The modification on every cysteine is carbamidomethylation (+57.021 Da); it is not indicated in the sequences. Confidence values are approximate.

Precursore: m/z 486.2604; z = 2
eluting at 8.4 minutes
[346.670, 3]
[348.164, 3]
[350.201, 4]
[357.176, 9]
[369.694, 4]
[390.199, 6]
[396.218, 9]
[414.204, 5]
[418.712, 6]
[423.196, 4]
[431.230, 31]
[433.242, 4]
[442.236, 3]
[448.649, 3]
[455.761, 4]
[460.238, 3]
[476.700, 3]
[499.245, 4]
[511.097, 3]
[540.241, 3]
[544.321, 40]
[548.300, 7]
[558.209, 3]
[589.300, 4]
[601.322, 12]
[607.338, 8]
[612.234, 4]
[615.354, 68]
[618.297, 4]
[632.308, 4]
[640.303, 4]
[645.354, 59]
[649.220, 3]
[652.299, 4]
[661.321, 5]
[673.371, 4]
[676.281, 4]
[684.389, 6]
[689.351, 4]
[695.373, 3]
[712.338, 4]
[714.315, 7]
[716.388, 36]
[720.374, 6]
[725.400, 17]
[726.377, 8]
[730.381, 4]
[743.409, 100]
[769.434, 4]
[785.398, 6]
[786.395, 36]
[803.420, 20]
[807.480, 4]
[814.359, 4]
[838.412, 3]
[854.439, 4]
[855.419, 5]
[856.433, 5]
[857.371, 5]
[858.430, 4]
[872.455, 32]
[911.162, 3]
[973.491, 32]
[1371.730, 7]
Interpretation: VEQAIQAGR [99%]
PTMs: none
Formula: C40H70N14O14
Theoretical neutral mass: 970.5196 Da
Backbone bonds with an ion: 5 of 8
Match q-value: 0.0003
Source protein: Fatty acid synthase subunit beta (PDIGIT_LOCUS13349, A0A9W4UNV6)
Residues: 645-653
Explained peaks: y4 = 431.230, y5 = 544.321, y6 = 615.354, y7 = 743.409, y8 = 872.455, b3 = 357.176, y4-NH3 = 414.204, y7-NH3 = 726.377, y8-H2O = 854.439, y8-NH3 = 855.419

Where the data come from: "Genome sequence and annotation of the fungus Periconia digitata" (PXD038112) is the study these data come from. The sample was prepared from Periconia digitata. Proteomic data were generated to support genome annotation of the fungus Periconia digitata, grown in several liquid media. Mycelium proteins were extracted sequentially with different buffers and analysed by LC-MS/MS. The sample: strain: Y3 (CNCM I-4278); material: mycelium. Protein digestion was performed with trypsin. Measured on timsTOF Pro.